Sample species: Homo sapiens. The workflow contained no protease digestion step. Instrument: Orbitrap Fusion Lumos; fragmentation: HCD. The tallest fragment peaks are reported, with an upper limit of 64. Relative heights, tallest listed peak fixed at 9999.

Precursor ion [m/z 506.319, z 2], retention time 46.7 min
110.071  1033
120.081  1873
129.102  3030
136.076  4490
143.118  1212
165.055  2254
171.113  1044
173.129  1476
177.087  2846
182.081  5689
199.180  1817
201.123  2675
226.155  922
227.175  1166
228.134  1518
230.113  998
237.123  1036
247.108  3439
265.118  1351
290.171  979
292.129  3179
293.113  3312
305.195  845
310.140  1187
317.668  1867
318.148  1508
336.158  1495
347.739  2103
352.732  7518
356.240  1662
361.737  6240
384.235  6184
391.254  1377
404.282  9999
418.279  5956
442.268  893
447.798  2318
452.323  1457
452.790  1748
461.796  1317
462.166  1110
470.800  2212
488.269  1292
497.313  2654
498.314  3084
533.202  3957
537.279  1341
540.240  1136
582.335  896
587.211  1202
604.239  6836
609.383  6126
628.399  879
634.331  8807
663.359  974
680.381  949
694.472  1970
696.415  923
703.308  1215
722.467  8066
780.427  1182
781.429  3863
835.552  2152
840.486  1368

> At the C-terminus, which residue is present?
Alanine, written A.

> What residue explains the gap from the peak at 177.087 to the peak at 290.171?
The match is leucine or isoleucine (L/I): gap 113.084, residue mass 113.084.

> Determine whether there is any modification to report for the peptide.
Modifications to report: none.

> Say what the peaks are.
y(2) 177.087; y(3) 290.171; b(5)^2 305.195; b(6)-18^2 352.732; a(3) 356.240; b(6)^2 361.737; b(3) 384.235; b(7)^2 418.279; int PKLL 452.323; b(8)-18^2 452.790; b(8)^2 461.796; precursor-18^2 497.313; b(5) 609.383; y(6) 628.399; a(6) 694.472; b(6) 722.467; b(7) 835.552

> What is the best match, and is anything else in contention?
{"RQVPKLLSA": "confident, 99%"}

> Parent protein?
Translation initiation factor eIF2B subunit gamma (EIF2B3, Q9NR50), residues 324 to 332.